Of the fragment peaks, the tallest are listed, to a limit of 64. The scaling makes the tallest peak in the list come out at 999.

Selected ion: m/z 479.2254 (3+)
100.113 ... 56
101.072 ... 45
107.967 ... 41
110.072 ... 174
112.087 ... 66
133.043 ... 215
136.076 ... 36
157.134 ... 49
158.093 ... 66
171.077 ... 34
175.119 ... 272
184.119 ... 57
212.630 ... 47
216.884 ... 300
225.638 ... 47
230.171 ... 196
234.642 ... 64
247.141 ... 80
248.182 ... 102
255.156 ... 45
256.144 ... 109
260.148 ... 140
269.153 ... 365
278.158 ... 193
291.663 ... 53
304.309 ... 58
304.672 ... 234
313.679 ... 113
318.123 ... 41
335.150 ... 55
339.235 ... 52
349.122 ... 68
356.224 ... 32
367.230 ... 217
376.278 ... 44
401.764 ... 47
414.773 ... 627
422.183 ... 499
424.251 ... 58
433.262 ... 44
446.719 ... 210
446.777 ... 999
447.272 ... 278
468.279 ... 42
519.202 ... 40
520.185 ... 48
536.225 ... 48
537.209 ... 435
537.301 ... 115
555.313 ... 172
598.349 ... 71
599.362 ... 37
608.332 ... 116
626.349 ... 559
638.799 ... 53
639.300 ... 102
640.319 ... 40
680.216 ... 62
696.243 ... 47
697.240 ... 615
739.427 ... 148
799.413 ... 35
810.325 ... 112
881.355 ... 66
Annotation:
175.119 → y1 +R
335.150 → y2 +C(cam)
422.183 → y3 +S
537.209 → y4 +N(deam)
697.240 → y5 +C(cam)
349.122 → y5 2+
810.325 → y6 +L
881.355 → y7 +A
367.230 → b1 +(tmt)-H
184.119 → b1 2+
468.279 → b2 +T
234.642 → b2 2+
555.313 → b3 +S
278.158 → b3 2+
626.349 → b4 +A
313.679 → b4 2+
739.427 → b5 +L
158.093 → y1-NH3
318.123 → y2-NH3
519.202 → y4-H2O
520.185 → y4-NH3
680.216 → y5-NH3
225.638 → b2-H2O 2+
537.301 → b3-H2O
269.153 → b3-H2O 2+
608.332 → b4-H2O
304.672 → b4-H2O 2+
339.235 → a1
598.349 → a4
110.072 → immonium H
112.087 → immonium R-NH3
133.043 → immonium C(cam)
230.171 → intact tag
Rank 1: (tmt)-HTSALC(cam)N(deam)SC(cam)R
Confidence: 99%
Close rivals: -
Modified residues: a TMT 6/10/11-plex tag on the N-terminus, carbamidomethylation on C6, deamidation on N7 and carbamidomethylation on C9 | Elemental formula: C53[13C]4H95N18[15N]O20S2 | Explained intensity: 59% | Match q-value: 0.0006 | Order not fixed by the main ion series: none

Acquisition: The material is from Rattus norvegicus. Recorded for this sample: material: adenohypophysis; multiplexed conditions: negative control and GnRH (gonadorelin) treated. The digestion used trypsin. Acquisition details: instrument Q Exactive HF, fragmentation HCD.